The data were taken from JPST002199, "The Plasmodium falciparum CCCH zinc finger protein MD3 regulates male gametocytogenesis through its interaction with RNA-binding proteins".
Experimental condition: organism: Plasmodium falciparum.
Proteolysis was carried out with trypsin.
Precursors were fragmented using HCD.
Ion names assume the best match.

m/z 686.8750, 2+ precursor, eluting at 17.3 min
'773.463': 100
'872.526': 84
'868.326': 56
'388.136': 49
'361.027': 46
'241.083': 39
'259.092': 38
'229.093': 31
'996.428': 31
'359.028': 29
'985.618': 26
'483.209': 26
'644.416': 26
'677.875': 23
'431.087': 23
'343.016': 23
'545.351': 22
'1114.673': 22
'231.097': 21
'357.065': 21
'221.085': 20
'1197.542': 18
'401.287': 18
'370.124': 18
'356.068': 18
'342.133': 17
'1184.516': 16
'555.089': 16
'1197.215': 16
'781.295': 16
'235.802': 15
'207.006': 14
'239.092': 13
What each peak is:
  545.351 y4
  644.416 y5 +V
  773.463 y6 +E
  872.526 y7 +V
  985.618 y8 +L
  1114.673 y9 +E
  259.092 b2 +EE
  388.136 b3 +E
  241.083 b2-H2O
  370.124 b3-H2O
  483.209 b4-H2O
  231.097 a2
  677.875 precursor-H2O(2+)
Call: EEELVEVNKRK (very high, 99%)
Mods: none
Monoisotopic mass: 1371.7358 Da
Precursor mass error: -0.3 ppm
Explained intensity: 52%
Bond coverage: 6 of 10
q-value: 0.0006
Measured neutral mass: 1371.735 Da